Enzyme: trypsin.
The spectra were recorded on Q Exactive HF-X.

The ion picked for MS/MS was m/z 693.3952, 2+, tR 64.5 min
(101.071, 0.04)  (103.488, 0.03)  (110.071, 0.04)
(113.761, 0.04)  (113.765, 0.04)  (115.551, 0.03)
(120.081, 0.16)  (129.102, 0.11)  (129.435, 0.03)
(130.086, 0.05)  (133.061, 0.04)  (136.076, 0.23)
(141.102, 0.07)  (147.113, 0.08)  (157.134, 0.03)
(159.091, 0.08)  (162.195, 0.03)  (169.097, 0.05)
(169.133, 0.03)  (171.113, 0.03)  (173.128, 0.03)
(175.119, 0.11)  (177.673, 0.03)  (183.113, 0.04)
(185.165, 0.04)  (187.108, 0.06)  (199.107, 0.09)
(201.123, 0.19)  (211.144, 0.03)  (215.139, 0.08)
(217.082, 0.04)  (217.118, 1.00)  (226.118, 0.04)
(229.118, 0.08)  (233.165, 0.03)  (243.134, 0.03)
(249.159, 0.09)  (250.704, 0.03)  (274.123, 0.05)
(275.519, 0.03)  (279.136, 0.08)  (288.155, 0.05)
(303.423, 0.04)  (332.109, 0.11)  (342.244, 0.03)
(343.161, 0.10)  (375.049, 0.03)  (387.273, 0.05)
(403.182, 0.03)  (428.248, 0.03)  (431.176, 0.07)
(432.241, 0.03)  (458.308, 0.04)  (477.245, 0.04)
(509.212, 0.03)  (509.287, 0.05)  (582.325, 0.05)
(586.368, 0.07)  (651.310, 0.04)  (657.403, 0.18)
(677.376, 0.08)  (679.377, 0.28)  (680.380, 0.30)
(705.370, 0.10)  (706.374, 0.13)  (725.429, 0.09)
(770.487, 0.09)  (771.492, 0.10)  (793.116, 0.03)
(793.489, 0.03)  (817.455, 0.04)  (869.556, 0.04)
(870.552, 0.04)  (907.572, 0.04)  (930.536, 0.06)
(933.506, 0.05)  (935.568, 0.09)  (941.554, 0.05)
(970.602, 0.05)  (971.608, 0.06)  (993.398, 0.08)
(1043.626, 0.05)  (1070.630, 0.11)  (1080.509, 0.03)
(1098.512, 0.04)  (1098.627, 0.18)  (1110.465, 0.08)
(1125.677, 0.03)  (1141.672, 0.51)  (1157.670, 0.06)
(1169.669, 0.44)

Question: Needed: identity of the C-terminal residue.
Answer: T, that is, threonine.

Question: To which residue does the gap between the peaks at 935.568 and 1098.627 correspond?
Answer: With a residue mass of 163.063, tyrosine (Y) matches the gap of 163.059.

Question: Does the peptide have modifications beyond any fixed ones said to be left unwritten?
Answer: No, none.

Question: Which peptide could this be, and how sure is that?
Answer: {"DLNLLRPIYAPT": "99%"}

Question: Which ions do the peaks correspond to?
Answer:
immonium Y 136.076
y2-H2O 199.107
a2 201.123
y2 217.118
b2 229.118
y3 288.155
b3 343.161
b6 725.429
y7 817.455
a8 907.572
y8 930.536
b8 935.568
y9 1043.626
a9 1070.630
b9 1098.627
a10 1141.672
y10 1157.670
b10 1169.669